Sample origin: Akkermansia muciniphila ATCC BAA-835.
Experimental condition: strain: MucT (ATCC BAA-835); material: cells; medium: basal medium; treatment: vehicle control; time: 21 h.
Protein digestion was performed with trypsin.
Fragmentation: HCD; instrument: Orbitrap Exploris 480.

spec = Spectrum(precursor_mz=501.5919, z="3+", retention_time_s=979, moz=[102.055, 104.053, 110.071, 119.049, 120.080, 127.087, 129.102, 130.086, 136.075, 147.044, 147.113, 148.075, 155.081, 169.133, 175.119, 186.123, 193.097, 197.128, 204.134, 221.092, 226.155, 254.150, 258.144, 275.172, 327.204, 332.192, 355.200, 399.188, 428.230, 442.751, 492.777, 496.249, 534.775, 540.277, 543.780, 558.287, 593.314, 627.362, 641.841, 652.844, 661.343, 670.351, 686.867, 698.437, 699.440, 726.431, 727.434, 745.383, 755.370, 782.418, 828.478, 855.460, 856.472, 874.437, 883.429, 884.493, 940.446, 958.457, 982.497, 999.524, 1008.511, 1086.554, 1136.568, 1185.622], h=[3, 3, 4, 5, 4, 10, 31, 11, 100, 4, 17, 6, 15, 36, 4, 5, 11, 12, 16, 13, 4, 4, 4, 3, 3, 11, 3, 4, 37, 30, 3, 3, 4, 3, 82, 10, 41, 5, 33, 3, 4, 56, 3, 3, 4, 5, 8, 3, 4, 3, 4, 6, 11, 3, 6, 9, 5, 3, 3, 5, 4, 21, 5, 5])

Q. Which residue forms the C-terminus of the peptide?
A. Lysine (K).

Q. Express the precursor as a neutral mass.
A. 1501.754 Da, which is the difference m/z − 1.00728 multiplied by 3.

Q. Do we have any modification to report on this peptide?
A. No, none to report.

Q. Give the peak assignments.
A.
147.113,y1
204.134,y2
275.172,y3
332.192,y4
558.287,y6
884.493,y9
442.751,y9^2
999.524,y10
1086.554,y11
543.780,y11^2
1185.622,y12
593.314,y12^2
641.841,y13^2
428.230,y13^3
670.351,y14^2
221.092,b2
129.102,y1-18
130.086,y1-17
186.123,y2-18
258.144,y3-17
540.277,y6-18
982.497,y10-17
534.775,y11-18^2
661.343,y14-18^2
193.097,a2
127.087,internal-GP-28
155.081,internal-GP
169.133,internal-PV-28
197.128,internal-PV
254.150,internal-GPV
399.188,internal-PVSD
102.055,imm(E)
136.075,imm(Y)

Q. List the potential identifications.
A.
- YGPVSDGRLPEGAGK, probability 99%